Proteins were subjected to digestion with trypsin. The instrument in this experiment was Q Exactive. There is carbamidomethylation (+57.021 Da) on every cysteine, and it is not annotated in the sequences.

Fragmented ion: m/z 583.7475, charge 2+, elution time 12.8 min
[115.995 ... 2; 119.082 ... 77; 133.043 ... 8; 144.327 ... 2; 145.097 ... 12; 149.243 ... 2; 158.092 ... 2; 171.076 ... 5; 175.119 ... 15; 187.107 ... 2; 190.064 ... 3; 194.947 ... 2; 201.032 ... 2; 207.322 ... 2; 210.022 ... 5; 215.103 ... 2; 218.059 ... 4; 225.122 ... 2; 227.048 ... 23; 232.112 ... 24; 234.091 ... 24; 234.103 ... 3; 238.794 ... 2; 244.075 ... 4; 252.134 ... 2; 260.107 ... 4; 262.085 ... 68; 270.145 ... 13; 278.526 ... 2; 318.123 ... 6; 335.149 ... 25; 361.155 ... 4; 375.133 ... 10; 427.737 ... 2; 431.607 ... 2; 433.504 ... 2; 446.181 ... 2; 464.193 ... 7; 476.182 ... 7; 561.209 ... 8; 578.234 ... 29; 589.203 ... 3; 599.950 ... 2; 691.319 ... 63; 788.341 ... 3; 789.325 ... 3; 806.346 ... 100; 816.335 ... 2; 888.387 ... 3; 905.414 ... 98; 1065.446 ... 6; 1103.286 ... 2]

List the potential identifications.
TCVDINECR, probability 99%

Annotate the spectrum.
133.043 Imm-C(cam); 158.092 y1-NH3; 175.119 y1; 187.107 VD-CO internal; 215.103 VD internal; 232.112 CV-CO internal; 234.091 a2; 244.075 b2-H2O; 260.107 CV internal; 262.085 b2; 318.123 y2-NH3; 335.149 y2; 361.155 b3; 375.133 CVD internal; 446.181 y3-H2O; 464.193 y3; 476.182 b4; 561.209 y4-NH3; 578.234 y4; 691.319 y5; 788.341 y6-H2O; 789.325 y6-NH3; 806.346 y6; 888.387 y7-NH3; 905.414 y7; 1065.446 y8

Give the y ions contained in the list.
y1, y2, y3, y4, y5, y6, y7 and y8.